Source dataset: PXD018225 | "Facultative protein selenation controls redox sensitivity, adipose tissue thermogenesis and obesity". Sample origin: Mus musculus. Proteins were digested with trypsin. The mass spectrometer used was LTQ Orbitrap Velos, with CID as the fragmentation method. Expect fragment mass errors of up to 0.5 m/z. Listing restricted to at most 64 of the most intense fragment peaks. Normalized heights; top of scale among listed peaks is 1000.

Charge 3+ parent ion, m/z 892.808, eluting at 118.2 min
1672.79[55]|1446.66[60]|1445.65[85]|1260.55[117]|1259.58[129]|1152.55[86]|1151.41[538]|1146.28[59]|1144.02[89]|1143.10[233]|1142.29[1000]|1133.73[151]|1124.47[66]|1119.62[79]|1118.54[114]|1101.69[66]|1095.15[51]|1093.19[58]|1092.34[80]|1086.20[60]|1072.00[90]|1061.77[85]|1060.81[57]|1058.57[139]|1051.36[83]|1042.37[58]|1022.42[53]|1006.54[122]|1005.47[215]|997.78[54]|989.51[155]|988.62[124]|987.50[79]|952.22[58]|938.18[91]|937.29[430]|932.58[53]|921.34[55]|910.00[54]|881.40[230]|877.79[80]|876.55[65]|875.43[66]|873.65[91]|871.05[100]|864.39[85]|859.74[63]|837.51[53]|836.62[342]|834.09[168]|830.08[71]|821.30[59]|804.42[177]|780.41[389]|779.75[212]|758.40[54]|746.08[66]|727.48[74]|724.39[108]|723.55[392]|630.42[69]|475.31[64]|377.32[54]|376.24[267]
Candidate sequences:
1. [TMT6plex]-ITENASDADLWLLNSC[Nethylmaleimide]TVK[TMT6plex] (confidence 90%)
Modifications: a TMT 6/10/11-plex tag on the N-terminus, N-ethylmaleimide on C16 and a TMT 6/10/11-plex tag on K19 | Formula: C112[13C]8H192N26[15N]2O38S | Calculated monoisotopic mass: 2675.3882 Da | Backbone bonds with an ion: 9 of 18 | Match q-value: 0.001 | Source protein: Threonylcarbamoyladenosine tRNA methylthiotransferase (Cdkal1, Q91WE6) | Position in protein: 93-111 | Organism: Mus musculus | Observed mass: 2675.402 Da | Residues whose order the peaks leave open: I1-A5, S6-L10, N14-S15
Peaks accounted for:
1672.79[55] <?>|1446.66[60] <b11 M+1>|1445.65[85] <b11>|1260.55[117] <b10 M+1>|1259.58[129] <b10>|1152.55[86] <?>|1151.41[538] <b18(2+)>|1146.28[59] <?>|1144.02[89] <?>|1143.10[233] <?>|1142.29[1000] <b18-H2O(2+)>|1133.73[151] <?>|1124.47[66] <?>|1119.62[79] <y7 M+1>|1118.54[114] <y7>|1101.69[66] <?>|1095.15[51] <?>|1093.19[58] <?>|1092.34[80] <?>|1086.20[60] <?>|1072.00[90] <?>|1061.77[85] <?>|1060.81[57] <?>|1058.57[139] <?>|1051.36[83] <b16(2+)>|1042.37[58] <?>|1022.42[53] <?>|1006.54[122] <y6 M+1>|1005.47[215] <y6>|997.78[54] <?>|989.51[155] <?>|988.62[124] <?>|987.50[79] <y6-H2O>|952.22[58] <?>|938.18[91] <?>|937.29[430] <b15(2+)>|932.58[53] <?>|921.34[55] <?>|910.00[54] <?>|881.40[230] <?>|877.79[80] <?>|876.55[65] <?>|875.43[66] <?>|873.65[91] <?>|871.05[100] <?>|864.39[85] <?>|859.74[63] <?>|837.51[53] <?>|836.62[342] <b13(2+)>|834.09[168] <?>|830.08[71] <?>|821.30[59] <?>|804.42[177] <y4>|780.41[389] <?>|779.75[212] <b12(2+)>|758.40[54] <b5>|746.08[66] <?>|727.48[74] <?>|724.39[108] <?>|723.55[392] <b11(2+)>|630.42[69] <b10(2+)>|475.31[64] <y2>|377.32[54] <y1 M+1>|376.24[267] <y1>